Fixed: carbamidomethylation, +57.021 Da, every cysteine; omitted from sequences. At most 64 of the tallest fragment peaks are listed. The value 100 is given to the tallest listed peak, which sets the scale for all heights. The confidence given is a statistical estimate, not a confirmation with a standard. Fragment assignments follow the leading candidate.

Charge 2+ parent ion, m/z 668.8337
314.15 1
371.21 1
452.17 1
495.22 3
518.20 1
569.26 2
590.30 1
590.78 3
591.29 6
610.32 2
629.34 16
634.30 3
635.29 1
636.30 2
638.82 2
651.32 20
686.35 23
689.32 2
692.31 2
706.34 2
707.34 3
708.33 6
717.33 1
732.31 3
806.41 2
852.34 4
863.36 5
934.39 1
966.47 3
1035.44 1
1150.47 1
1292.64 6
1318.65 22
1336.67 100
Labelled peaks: 629.34 (y5+), 966.47 (y8+ +TVD[+21.9819]), 590.78 (y10++ +VD), 371.21 (b3+ +RVD), 708.33 (b6+ +TVD[+21.9819]), 1336.67 (precursor+)
Peptide call: RVDTVDPPYPR with a sodium ion in place of a proton (+21.982 Da); the site is not settled (prob. 0.25)
Neutral mass: 1335.653 Da

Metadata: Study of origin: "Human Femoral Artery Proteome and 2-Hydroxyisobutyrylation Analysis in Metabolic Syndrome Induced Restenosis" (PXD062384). Origin (species): Homo sapiens. Digestion protease: trypsin. Note that the instrument was timsTOF Pro. These are deconvoluted peaks, so an ion of higher charge, the precursor included, can appear at its 1+ m/z.